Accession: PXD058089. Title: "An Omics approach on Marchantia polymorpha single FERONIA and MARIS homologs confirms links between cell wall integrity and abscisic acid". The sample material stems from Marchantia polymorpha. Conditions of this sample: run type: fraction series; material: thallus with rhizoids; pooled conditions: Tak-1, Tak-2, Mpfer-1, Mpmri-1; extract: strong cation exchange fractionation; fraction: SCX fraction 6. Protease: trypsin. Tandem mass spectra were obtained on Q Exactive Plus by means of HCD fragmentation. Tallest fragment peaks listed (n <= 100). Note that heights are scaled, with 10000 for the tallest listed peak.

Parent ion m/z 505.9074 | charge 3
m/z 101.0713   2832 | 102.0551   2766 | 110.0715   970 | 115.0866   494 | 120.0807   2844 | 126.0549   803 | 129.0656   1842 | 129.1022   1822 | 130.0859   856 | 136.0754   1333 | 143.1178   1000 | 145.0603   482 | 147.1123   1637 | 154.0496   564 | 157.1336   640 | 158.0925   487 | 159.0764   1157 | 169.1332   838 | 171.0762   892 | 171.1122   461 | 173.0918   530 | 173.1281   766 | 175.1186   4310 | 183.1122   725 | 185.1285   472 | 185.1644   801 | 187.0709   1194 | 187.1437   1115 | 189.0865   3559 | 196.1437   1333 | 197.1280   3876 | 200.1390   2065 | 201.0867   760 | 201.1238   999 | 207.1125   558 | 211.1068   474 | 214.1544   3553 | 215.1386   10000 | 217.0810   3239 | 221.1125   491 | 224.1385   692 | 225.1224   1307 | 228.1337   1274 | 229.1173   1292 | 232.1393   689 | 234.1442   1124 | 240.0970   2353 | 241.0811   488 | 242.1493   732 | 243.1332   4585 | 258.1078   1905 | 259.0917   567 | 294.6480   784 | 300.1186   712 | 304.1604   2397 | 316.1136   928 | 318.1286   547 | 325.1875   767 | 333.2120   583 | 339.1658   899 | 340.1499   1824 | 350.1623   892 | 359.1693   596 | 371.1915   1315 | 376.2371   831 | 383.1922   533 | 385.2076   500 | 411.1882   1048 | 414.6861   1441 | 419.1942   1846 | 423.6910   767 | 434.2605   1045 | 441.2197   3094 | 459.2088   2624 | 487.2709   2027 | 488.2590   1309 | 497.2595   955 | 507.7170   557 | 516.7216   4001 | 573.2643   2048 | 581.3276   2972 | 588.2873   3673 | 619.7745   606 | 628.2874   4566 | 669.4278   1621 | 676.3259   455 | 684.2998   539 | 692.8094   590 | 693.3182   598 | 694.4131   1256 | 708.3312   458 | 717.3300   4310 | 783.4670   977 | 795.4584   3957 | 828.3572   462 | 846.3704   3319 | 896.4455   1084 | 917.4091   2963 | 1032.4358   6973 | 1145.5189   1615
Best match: LEQIDAEEFHER [0.99]
Theoretical neutral mass: 1514.7001 Da; Error: +0.2 ppm; Explained intensity: 59%; Cleavages seen: 10 of 11; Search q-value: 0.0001; Residues whose order the peaks leave open: L1-E2
Peak labels:
- y1, 175.1186
- y2, 304.1604
- y3, 441.2197
- y3++, 221.1125
- y4, 588.2873
- y4++, 294.6480
- y5, 717.3300
- y5++, 359.1693
- y6, 846.3704
- y6++, 423.6910
- y7, 917.4091
- y7++, 459.2088
- y8, 1032.4358
- y8++, 516.7216
- y9, 1145.5189
- y9++, 573.2643
- b2, 243.1332
- b3, 371.1915
- y1-NH3, 158.0925
- y5-H2O++, 350.1623
- y6-H2O, 828.3572
- y6-H2O++, 414.6861
- y8-H2O++, 507.7170
- y10-H2O++, 628.2874
- y11-H2O++, 692.8094
- b2-H2O, 225.1224
- a2, 215.1386
- int DA-CO, 159.0764
- int AE-CO, 173.0918
- int DA, 187.0709
- int AE, 201.0867
- int ID-CO, 201.1238
- int QI-CO, 214.1544
- int ID, 229.1173
- int EQ-H2O, 240.0970
- int EE-H2O, 241.0811
- int QI, 242.1493
- int EQ, 258.1078
- int EE, 259.0917
- int DAE, 316.1136
- imm(Q), 101.0713
- imm(E), 102.0551
- imm(H), 110.0715
- imm(F), 120.0807
Looks chimeric with: SETIFTVSK (2+, m/z 506.27): y1 147.1123, b2 217.0810, y2 234.1442, b3 318.1286, y3 333.2120, y4 434.2605, y5 581.3276, y6 694.4131, y7 795.4584